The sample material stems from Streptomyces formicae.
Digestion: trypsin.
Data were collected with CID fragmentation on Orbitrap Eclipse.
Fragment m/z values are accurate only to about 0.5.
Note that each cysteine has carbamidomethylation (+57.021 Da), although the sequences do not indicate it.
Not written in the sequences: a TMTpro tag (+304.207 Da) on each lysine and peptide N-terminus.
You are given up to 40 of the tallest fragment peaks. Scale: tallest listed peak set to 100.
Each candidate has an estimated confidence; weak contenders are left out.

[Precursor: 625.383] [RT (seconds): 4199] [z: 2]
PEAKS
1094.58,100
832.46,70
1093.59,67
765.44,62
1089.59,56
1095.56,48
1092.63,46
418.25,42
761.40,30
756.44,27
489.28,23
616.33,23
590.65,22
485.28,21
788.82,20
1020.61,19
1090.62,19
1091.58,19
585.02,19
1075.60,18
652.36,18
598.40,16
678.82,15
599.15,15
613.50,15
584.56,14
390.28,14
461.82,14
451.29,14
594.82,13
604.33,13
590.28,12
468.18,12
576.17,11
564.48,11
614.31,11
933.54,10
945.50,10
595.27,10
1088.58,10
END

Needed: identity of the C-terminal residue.
It is arginine (R).

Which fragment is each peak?
m/z 832.46: y8
m/z 765.44: b4
m/z 418.25: b1
m/z 761.40: y7
m/z 489.28: b2
m/z 616.33: parent-H2O++
m/z 485.28: y5
m/z 1075.60: b8
m/z 652.36: b3
m/z 598.40: y6
m/z 390.28: a1
m/z 468.18: y5-NH3
m/z 933.54: b6

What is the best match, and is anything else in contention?
LAYLPAAAR
Reliability: high

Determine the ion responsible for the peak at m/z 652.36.
At m/z 652.36 the ion is b3, which denotes the first 3 residues (LAY), charge 1+.

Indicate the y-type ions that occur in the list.
y5, y6, y7 and y8.

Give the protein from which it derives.
Acetolactate synthase large subunit (KY5_1529, A0A291Q4Y4), residues 252 to 260.